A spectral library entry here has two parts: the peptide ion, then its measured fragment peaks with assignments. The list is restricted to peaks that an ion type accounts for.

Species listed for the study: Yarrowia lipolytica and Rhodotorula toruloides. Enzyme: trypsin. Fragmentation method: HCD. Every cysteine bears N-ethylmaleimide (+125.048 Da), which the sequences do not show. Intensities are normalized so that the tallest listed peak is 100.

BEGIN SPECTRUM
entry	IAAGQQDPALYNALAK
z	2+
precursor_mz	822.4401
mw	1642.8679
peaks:
129.065|4 "internal-AG"
136.075|3 "imm(Y)"
147.112|5 "y1"
157.133|8 "a2"
185.128|18 "b2"
186.086|7 "internal-GQ"
218.149|9 "y2"
244.092|3 "internal-QD"
256.165|7 "b3"
257.124|12 "internal-QQ"
313.187|5 "b4"
328.161|7 "internal-AAGQ"
331.232|6 "y3"
372.152|3 "internal-QQD"
385.184|4 "internal-AGQQ"
402.271|6 "y4"
424.217|4 "b5-NH3"
429.173|5 "internal-GQQD"
441.246|8 "b5"
480.779|4 "y9++"
516.314|13 "y5"
569.306|7 "b6"
630.323|4 "internal-PALYNA"
679.378|19 "y6"
684.331|16 "b7"
686.346|6 "y13-NH3++"
721.868|8 "y14-NH3++"
730.384|10 "y14++"
765.899|3 "y15++"
792.462|9 "y7"
813.430|7 "p-H2O++"
852.425|4 "b9"
863.498|6 "y8"
960.552|100 "y9"
965.504|6 "b10"
1075.578|49 "y10"
1185.623|3 "y11-H2O"
1186.608|13 "y11-NH3"
1203.637|33 "y11"
1331.690|3 "y12"
1371.696|3 "y13-NH3"
1388.716|14 "y13"
1459.760|9 "y14"
END SPECTRUM
Est. probability: 99%

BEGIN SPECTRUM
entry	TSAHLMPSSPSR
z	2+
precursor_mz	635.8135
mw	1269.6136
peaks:
110.071|13 "imm(H)"
171.076|3 "b2-H2O"
175.119|10 "y1"
181.108|2 "internal-AH-CO"
209.105|4 "internal-AH"
242.114|3 "b3-H2O"
251.151|8 "internal-HL"
322.189|5 "internal-AHL"
359.204|7 "y3"
369.190|17 "a4"
397.185|29 "b4"
482.275|10 "a5"
492.259|4 "b5-H2O"
506.259|32 "y9++"
510.270|40 "b5"
541.776|17 "y10++"
585.293|6 "y11++"
623.295|4 "b6-H2O"
626.811|13 "p-H2O++"
630.324|100 "y6"
641.312|32 "b6"
761.366|82 "y7"
874.451|54 "y8"
1011.508|9 "y9"
END SPECTRUM
Est. probability: 99%

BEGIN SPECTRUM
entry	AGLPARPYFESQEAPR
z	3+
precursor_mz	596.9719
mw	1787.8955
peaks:
120.080|2 "imm(F)"
175.118|2 "y1"
242.150|3 "b3"
272.170|2 "y2"
325.198|2 "y3-H2O"
343.208|5 "y3"
344.173|2 "y6++"
472.252|6 "y4"
516.593|9 "y13+++"
600.310|3 "y5"
687.341|8 "y6"
690.329|1 "y11++"
725.861|4 "y12++"
732.383|2 "internal-PARPYF"
765.379|5 "y13-H2O++"
774.384|100 "y13++"
816.387|3 "y7"
859.438|5 "y15++"
973.522|2 "b9"
1205.548|1 "y10-H2O"
END SPECTRUM
Est. probability: 99%

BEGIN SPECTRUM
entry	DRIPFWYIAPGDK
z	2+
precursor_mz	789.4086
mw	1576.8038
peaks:
120.080|3 "imm(F)"
129.101|5 "y1-H2O"
130.085|4 "y1-NH3"
136.075|7 "imm(Y)"
147.112|10 "y1"
155.081|2 "internal-PG"
255.108|7 "b2-NH3"
262.138|8 "y2"
270.108|11 "internal-PGD"
272.135|7 "b2"
319.161|4 "y3"
341.146|2 "internal-APGD"
385.217|5 "b3"
398.204|9 "y4-H2O"
408.215|5 "b6++"
416.213|100 "y4"
469.236|5 "y5-H2O"
487.250|26 "y5"
489.748|4 "b7++"
546.289|2 "b8++"
597.300|3 "y10++"
600.334|5 "y6"
629.342|5 "b5"
731.896|37 "y12++"
763.396|7 "y7"
780.400|11 "p-H2O++"
787.419|4 "a6"
815.417|14 "b6"
978.482|19 "b7"
1063.573|13 "a8"
1091.566|32 "b8"
1134.607|23 "a9"
1162.602|97 "b9"
1193.601|10 "y10"
1306.684|4 "y11"
1316.673|5 "b11"
1431.700|16 "b12"
END SPECTRUM
Est. probability: 99%